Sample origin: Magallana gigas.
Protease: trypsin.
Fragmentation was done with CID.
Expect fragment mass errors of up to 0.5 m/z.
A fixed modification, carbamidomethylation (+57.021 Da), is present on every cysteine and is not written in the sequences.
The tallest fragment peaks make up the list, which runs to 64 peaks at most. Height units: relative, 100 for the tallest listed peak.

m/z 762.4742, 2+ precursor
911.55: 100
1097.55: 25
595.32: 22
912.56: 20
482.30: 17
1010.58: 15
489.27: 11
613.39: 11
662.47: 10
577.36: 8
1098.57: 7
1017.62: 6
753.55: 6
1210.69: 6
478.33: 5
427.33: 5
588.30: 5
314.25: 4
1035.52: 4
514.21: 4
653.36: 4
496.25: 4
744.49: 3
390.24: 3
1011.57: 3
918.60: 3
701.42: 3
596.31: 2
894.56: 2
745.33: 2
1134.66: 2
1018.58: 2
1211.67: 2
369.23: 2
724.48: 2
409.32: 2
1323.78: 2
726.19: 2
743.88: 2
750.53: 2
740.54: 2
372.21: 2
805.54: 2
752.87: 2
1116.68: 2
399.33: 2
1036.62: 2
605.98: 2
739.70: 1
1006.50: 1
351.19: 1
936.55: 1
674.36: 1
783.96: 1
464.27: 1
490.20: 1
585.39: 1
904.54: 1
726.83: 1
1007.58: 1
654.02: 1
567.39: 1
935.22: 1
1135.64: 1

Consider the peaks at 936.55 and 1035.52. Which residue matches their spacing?
Gap 98.97: valine (V), residue mass 99.07.

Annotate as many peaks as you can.
390.24 y3 +ENK; 489.27 y4 +V; 588.30 y5 +V; 701.42 y6 +L; 911.55 y8 +PL; 1010.58 y9 +V; 1097.55 y10 +S; 1210.69 y11 +L; 662.47 y12 2+ +L; 314.25 b3 +SIL; 427.33 b4 +L; 514.21 b5 +S; 613.39 b6 +V; 936.55 b9 +PLL; 1035.52 b10 +V; 1134.66 b11 +V; 894.56 y8-NH3; 653.36 y12-H2O 2+; 496.25 b5-H2O; 595.32 b6-H2O; 918.60 b9-H2O; 1017.62 b10-H2O; 753.55 p-H2O 2+; 490.20 y4 isotope; 912.56 y8 isotope; 1011.57 y9 isotope; 1018.58 b10-H2O isotope; 1036.62 b10 isotope; 1098.57 y10 isotope; 1135.64 b11 isotope; 1211.67 y11 isotope

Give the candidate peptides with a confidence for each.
{"SILLSVPLLVVENK": "99%"}